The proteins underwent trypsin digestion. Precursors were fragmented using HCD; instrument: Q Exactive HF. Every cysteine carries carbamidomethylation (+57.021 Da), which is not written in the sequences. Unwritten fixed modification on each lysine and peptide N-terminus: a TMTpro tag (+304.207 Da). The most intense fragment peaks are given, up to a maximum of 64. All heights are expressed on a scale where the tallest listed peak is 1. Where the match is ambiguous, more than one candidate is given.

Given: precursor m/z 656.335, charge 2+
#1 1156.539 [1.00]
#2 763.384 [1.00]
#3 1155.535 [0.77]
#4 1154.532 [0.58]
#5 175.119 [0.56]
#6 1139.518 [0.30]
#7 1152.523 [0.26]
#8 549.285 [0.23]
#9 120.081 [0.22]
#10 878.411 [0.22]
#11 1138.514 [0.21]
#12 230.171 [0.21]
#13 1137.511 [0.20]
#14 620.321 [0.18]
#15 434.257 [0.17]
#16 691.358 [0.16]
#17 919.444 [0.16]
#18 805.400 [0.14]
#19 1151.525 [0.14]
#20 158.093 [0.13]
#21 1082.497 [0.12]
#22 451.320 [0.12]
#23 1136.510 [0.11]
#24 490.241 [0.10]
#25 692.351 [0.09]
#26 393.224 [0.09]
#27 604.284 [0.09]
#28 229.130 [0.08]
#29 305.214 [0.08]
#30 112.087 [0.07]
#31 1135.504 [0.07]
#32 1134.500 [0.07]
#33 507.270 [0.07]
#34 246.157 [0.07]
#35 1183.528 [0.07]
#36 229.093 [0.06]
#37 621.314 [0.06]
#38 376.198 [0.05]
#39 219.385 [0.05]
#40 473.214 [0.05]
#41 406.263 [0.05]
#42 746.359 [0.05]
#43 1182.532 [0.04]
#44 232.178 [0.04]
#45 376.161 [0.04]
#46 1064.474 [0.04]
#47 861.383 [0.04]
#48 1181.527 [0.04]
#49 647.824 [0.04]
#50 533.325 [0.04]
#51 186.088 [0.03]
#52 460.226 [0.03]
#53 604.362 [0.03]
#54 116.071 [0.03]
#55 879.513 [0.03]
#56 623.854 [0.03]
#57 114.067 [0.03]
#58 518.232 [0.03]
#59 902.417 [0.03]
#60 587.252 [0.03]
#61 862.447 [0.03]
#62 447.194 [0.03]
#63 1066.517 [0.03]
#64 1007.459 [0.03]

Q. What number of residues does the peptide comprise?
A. Peptide length = 9 residues.

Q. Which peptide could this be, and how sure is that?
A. {"EDAANNFAR": "very high, 99%"}

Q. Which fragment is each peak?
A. y(7) 763.384, y(1) 175.119, b(2) 549.285, imm. F 120.081, y(8) 878.411, b(3) 620.321, b(1) 434.257, b(4) 691.358, b(6) 919.444, b(5) 805.400, y(1)-NH3 158.093, y(4)-NH3 490.241, y(6) 692.351, y(3) 393.224, y(5)-NH3 604.284, y(2)-NH3 229.130, cleaved tag 305.214, imm. R-NH3 112.087, y(4) 507.270, y(2) 246.157, int. NN 229.093, y(5) 621.314, y(3)-NH3 376.198, a(1) 406.263, y(7)-NH3 746.359, int. NNF 376.161, y(8)-NH3 861.383, p-NH3++ 647.824, int. AN 186.088, b(6)-NH3 902.417, b(7) 1066.517